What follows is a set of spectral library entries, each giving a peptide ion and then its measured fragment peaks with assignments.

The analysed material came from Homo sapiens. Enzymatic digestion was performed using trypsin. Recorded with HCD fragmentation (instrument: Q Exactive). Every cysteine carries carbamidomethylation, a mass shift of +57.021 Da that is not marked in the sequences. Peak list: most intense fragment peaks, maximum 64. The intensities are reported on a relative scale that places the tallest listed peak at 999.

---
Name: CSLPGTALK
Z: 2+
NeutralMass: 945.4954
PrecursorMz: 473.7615
peak_list:
- {peak_mz: 70.066, rel: 348, annotation: "immonium P"}
- {peak_mz: 72.082, rel: 246}
- {peak_mz: 74.061, rel: 55, annotation: "immonium T"}
- {peak_mz: 84.046, rel: 97}
- {peak_mz: 84.082, rel: 206, annotation: "immonium K-NH3"}
- {peak_mz: 86.097, rel: 999, annotation: "immonium L/I"}
- {peak_mz: 87.056, rel: 46}
- {peak_mz: 88.040, rel: 117}
- {peak_mz: 101.073, rel: 76}
- {peak_mz: 102.056, rel: 68}
- {peak_mz: 110.073, rel: 110}
- {peak_mz: 120.082, rel: 151}
- {peak_mz: 127.088, rel: 33}
- {peak_mz: 129.068, rel: 35}
- {peak_mz: 129.104, rel: 327, annotation: "y1-H2O+"}
- {peak_mz: 130.088, rel: 118, annotation: "y1-NH3+"}
- {peak_mz: 131.119, rel: 35}
- {peak_mz: 133.044, rel: 97, annotation: "a1+"}
- {peak_mz: 136.077, rel: 211}
- {peak_mz: 147.115, rel: 236, annotation: "y1+"}
- {peak_mz: 157.063, rel: 59}
- {peak_mz: 171.115, rel: 36}
- {peak_mz: 173.130, rel: 37}
- {peak_mz: 175.121, rel: 143}
- {peak_mz: 185.095, rel: 41}
- {peak_mz: 185.168, rel: 34}
- {peak_mz: 187.110, rel: 202}
- {peak_mz: 187.147, rel: 46}
- {peak_mz: 197.131, rel: 32}
- {peak_mz: 199.182, rel: 38}
- {peak_mz: 201.126, rel: 109}
- {peak_mz: 215.106, rel: 42}
- {peak_mz: 215.142, rel: 33}
- {peak_mz: 217.086, rel: 44}
- {peak_mz: 220.078, rel: 84, annotation: "a2+"}
- {peak_mz: 229.122, rel: 37}
- {peak_mz: 230.063, rel: 69, annotation: "b2-H2O+"}
- {peak_mz: 235.120, rel: 47}
- {peak_mz: 248.072, rel: 110, annotation: "b2+"}
- {peak_mz: 251.106, rel: 303}
- {peak_mz: 260.201, rel: 108, annotation: "y2+"}
- {peak_mz: 288.208, rel: 32}
- {peak_mz: 293.685, rel: 43, annotation: "y6++"}
- {peak_mz: 327.172, rel: 59, annotation: "int(PGTA)"}
- {peak_mz: 330.137, rel: 34}
- {peak_mz: 343.146, rel: 65, annotation: "b3-H2O+"}
- {peak_mz: 361.157, rel: 38, annotation: "b3+"}
- {peak_mz: 402.249, rel: 47}
- {peak_mz: 417.208, rel: 65}
- {peak_mz: 440.257, rel: 37, annotation: "int(PGTAL)"}
- {peak_mz: 456.259, rel: 39}
- {peak_mz: 508.298, rel: 31}
- {peak_mz: 517.283, rel: 43}
- {peak_mz: 521.789, rel: 70}
- {peak_mz: 563.318, rel: 40}
- {peak_mz: 563.817, rel: 63}
- {peak_mz: 586.362, rel: 265, annotation: "y6+"}
- {peak_mz: 603.323, rel: 87}
- {peak_mz: 616.350, rel: 64}
- {peak_mz: 658.416, rel: 37}
- {peak_mz: 699.441, rel: 53, annotation: "y7+"}
- {peak_mz: 731.381, rel: 112}
- {peak_mz: 774.374, rel: 34}
- {peak_mz: 786.489, rel: 33, annotation: "y8+"}
Chance of being right: 0.95